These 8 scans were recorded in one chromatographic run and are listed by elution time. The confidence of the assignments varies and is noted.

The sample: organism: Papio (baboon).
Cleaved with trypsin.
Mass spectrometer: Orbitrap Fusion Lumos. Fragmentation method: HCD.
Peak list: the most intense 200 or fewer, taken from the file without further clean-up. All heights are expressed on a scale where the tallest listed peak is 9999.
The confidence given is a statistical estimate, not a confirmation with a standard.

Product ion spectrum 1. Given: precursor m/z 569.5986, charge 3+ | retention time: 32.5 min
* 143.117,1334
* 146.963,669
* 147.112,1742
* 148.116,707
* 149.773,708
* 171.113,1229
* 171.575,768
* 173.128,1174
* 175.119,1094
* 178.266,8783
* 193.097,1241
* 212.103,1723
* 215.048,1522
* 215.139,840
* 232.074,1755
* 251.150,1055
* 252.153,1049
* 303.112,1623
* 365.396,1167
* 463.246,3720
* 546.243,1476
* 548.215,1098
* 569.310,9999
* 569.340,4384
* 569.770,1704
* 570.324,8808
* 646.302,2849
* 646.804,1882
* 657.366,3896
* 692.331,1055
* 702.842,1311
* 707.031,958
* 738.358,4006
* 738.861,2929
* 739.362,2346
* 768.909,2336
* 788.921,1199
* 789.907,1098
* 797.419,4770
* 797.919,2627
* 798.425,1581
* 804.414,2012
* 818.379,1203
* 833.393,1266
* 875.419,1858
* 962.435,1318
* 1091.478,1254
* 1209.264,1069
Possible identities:
- AC(cam)ALSIEESC(cam)RPGD(me)K, 0.45
- AC(cam)ALSIEESC(cam)R(me)PGDK, 0.35
These differ only in where the modification sits.
Peak assignments (first sequence): 147.112 y1, 232.074 b2, 303.112 b3, 546.243 y9^2, 646.302 y11^2, 646.804 y11^2+i, 702.842 y12^2, 738.358 y13^2, 738.861 y13^2+i, 739.362 y13^2+2i, 818.379 y14^2, 833.393 y7, 962.435 y8, 1091.478 y9

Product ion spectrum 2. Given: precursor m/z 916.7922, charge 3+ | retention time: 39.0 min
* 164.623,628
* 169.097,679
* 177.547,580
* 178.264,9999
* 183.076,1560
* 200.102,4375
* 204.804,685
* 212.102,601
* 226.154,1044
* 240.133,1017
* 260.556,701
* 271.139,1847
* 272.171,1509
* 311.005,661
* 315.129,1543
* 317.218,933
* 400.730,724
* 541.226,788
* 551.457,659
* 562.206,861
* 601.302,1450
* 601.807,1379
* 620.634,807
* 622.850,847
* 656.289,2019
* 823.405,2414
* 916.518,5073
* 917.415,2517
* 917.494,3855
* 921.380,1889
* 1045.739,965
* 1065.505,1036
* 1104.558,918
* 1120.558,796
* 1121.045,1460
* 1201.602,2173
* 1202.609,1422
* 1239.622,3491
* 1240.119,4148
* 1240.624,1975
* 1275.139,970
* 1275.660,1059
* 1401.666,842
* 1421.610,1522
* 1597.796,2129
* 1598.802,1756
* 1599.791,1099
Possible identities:
- AQAPAASAEEPKPVEAPAAN(deam)SDQTVAVK, 0.65
- AQAPAASAEEPKPVEAPAANSDQ(deam)TVAVK, 0.10
These differ only in where the modification sits.
Peak assignments (first sequence): 183.076 b2-NH3, 200.102 b2, 240.133 int APA, 271.139 b3, 317.218 y3, 601.302 y12^2, 601.807 y12^2+i, 1104.558 y11, 1201.602 y12, 1202.609 y12+i, 1239.622 y25^2, 1240.119 y25^2+i, 1240.624 y25^2+2i, 1275.139 y26^2, 1401.666 y14, 1597.796 y16, 1598.802 y16+i

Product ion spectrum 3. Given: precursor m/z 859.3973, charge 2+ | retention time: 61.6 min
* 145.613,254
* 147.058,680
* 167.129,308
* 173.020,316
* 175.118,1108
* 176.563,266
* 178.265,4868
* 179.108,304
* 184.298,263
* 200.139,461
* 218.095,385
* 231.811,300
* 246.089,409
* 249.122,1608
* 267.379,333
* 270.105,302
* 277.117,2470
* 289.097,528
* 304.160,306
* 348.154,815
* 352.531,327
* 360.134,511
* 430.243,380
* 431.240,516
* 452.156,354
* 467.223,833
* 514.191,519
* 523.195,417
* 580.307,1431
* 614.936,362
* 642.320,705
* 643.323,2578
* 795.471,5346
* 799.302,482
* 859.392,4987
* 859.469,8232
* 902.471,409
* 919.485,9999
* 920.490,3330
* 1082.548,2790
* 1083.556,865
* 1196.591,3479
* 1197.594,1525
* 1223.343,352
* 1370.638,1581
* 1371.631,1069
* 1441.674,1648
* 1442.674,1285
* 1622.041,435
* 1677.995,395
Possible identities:
- FEAC(pam)NYPLELYER, 0.90
Molecular formula: C78H112N18O24S
Peak assignments: 175.118 y1, 218.095 int AC(pam)-CO, 246.089 int AC(pam), 249.122 a2, 277.117 b2, 289.097 int C(pam)N, 304.160 y2, 348.154 b3, 360.134 int AC(pam)N, 452.156 int C(pam)NY, 467.223 y3, 523.195 int AC(pam)NY, 580.307 y4, 799.302 b6, 859.392 parent^2, 919.485 y7, 920.490 y7+i, 1082.548 y8, 1083.556 y8+i, 1196.591 y9, 1197.594 y9+i, 1370.638 y10, 1371.631 y10+i, 1441.674 y11, 1442.674 y11+i

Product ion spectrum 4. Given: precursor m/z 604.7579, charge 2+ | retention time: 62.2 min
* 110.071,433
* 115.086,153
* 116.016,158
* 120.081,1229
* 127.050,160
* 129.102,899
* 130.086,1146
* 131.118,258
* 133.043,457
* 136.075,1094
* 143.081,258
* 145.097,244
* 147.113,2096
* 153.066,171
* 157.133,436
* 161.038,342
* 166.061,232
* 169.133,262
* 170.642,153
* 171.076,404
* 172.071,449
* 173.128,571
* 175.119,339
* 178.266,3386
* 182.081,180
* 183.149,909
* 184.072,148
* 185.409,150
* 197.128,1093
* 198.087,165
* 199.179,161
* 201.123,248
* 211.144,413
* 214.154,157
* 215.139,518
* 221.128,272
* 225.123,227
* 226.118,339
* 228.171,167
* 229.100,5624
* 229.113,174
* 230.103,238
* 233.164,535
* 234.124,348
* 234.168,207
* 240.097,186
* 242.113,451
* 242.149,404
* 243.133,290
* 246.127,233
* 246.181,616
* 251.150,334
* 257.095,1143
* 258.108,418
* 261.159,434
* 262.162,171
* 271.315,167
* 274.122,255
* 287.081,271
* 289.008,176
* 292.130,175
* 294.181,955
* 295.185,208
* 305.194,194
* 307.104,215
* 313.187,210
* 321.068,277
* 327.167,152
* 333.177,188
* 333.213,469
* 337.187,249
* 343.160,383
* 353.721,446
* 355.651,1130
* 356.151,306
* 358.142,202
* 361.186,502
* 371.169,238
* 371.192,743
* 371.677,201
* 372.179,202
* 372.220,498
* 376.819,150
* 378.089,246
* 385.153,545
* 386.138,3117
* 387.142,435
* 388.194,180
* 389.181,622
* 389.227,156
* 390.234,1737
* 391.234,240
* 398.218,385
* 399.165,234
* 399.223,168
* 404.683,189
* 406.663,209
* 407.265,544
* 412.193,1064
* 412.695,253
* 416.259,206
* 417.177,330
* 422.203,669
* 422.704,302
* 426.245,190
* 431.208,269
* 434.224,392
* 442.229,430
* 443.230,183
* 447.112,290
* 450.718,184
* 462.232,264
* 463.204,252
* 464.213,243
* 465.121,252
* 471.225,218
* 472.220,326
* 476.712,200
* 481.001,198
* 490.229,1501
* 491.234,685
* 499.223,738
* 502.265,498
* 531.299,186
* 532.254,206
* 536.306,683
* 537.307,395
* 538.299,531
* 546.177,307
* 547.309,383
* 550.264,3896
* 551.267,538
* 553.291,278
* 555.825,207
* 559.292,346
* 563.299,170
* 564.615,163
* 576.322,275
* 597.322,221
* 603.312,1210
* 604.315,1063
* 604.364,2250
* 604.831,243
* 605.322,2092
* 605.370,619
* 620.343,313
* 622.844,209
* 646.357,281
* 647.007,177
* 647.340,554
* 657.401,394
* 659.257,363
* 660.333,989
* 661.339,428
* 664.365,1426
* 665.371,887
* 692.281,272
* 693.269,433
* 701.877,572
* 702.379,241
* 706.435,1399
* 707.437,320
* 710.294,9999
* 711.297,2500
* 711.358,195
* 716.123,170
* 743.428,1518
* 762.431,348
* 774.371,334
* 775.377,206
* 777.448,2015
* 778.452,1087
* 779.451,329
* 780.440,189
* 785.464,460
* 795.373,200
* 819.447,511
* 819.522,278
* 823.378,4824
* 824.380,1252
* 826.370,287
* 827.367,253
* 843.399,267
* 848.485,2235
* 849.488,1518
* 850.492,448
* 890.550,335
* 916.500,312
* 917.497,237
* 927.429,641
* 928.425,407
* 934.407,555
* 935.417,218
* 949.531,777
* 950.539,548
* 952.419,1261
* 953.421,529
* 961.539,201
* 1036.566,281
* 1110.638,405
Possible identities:
- C(pyrocam)IELC(cam)C(cam)GSVK, 0.75
Peak assignments: 116.016 a1, 129.102 y1-H2O, 130.086 y1-NH3, 133.043 C(cam) immonium, 147.113 y1, 215.139 int IE-CO, 225.123 int IE-H2O, 228.171 y2-H2O, 229.100 a2, 230.103 a2+i, 243.133 int IE, 246.127 int LC(cam)-CO, 246.181 y2, 257.095 b2, 274.122 int LC(cam), 321.068 int C(cam)C(cam), 333.213 y3, 355.651 y6^2, 356.151 y6^2+i, 358.142 a3, 372.220 y4-H2O, 378.089 int C(cam)C(cam)G, 386.138 b3, 387.142 b3+i, 390.234 y4, 391.234 y4+i, 412.193 y7^2, 412.695 y7^2+i, 465.121 int C(cam)C(cam)GS, 471.225 a4, 476.712 y8^2, 499.223 b4, 532.254 y5-H2O, 550.264 y5, 551.267 y5+i, 659.257 b5, 692.281 y6-H2O, 693.269 y6-NH3, 710.294 y6, 711.297 y6+i, 823.378 y7, 824.380 y7+i, 934.407 y8-H2O, 935.417 y8-H2O+i, 952.419 y8, 953.421 y8+i

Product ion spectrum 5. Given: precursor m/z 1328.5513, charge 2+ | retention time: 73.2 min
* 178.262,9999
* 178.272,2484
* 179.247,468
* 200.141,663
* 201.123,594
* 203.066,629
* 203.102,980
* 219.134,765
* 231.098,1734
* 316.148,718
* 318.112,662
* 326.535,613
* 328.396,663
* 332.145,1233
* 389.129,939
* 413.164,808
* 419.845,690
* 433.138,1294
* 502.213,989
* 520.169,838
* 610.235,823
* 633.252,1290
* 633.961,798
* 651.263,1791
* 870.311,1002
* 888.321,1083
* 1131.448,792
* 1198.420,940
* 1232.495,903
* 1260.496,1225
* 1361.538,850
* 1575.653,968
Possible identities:
- TETYDDYKDETTIDDSIMDADSL, 0.90
Molecular formula: C110H166N24O50S
Peak assignments: 201.123 y2-H2O, 203.066 int DS, 203.102 a2, 219.134 y2, 231.098 b2, 316.148 y3-H2O, 318.112 int MDA, 332.145 b3, 389.129 int DADS, 433.138 int MDAD, 502.213 y5-H2O, 610.235 b5, 633.252 y6-H2O, 651.263 y6, 870.311 b7-H2O, 888.321 b7, 1131.448 b9, 1232.495 a10, 1260.496 b10, 1361.538 b11

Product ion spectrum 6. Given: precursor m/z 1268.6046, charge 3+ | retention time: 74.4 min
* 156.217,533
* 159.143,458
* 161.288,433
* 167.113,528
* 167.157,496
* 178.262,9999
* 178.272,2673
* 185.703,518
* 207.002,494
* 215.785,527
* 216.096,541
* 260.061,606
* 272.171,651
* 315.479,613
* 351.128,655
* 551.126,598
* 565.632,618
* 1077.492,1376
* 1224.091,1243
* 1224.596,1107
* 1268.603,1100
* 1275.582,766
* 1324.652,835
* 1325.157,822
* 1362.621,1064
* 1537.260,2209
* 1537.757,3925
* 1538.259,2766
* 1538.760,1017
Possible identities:
- QEESQQPLTDLSPAGVTVLGAFGDSPTPTPDHEEPR via the M+1 peak, 0.60
Peak assignments: 272.171 y2, 1077.492 y9, 1224.091 y24^2, 1224.596 y24^2+i, 1275.582 y11, 1362.621 y12, 1537.260 y30^2, 1537.757 y30^2+i, 1538.259 y30^2+2i, 1538.760 y30^2+3i

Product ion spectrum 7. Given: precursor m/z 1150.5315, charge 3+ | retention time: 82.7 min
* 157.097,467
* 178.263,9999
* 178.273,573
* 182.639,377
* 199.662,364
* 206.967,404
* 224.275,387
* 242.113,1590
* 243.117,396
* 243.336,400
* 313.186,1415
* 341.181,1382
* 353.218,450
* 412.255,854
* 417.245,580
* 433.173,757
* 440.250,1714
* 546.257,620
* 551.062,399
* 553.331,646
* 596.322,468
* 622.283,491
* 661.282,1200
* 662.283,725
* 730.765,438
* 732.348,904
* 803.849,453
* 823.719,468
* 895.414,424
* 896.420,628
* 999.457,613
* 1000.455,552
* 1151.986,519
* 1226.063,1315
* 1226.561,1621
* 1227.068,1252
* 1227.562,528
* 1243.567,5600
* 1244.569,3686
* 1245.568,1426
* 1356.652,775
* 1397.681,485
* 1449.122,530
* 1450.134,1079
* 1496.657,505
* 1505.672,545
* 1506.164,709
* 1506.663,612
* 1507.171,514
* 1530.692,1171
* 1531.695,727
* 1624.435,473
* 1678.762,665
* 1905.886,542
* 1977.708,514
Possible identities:
- SPGVVISDDEPGYDLDLFC(pam)IPNHYAEDLER, 0.40
Peak assignments: 157.097 a2, 242.113 b3, 243.117 b3+i, 313.186 a4, 341.181 b4, 353.218 int PGVV, 412.255 a5, 417.245 y3, 433.173 int PGYD, 440.250 b5, 546.257 int PGYDL, 553.331 b6, 622.283 y10^2, 661.282 int PGYDLD, 662.283 int PGYDLD+i, 732.348 y6, 895.414 y7, 999.457 b10, 1000.455 b10+i, 1226.063 y20^2, 1226.561 y20^2+i, 1227.068 y20^2+2i, 1227.562 y20^2+3i, 1243.567 y10, 1244.569 y10+i, 1245.568 y10+2i, 1356.652 y11, 1449.122 y24^2, 1496.657 y25-H2O^2, 1505.672 y25^2, 1506.164 y25^2+i, 1506.663 y25^2+2i, 1507.171 y25^2+3i, 1530.692 y12, 1531.695 y12+i, 1905.886 y15

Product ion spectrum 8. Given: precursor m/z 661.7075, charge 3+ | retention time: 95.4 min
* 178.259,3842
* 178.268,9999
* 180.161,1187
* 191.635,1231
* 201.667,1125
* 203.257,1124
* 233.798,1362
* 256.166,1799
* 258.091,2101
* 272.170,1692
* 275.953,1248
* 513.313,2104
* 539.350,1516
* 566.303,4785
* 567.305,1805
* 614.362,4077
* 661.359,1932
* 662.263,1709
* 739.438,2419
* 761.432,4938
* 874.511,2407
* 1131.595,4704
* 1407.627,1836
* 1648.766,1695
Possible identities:
- AALAELVALPC(cam)LFTLQPR, 0.90
Molecular formula: C91H151N23O24S
Peak assignments: 256.166 b3, 258.091 int PC(cam), 272.170 y2, 513.313 y4, 566.303 y9^2, 614.362 y5, 739.438 b8, 761.432 y6, 874.511 y7, 1131.595 y9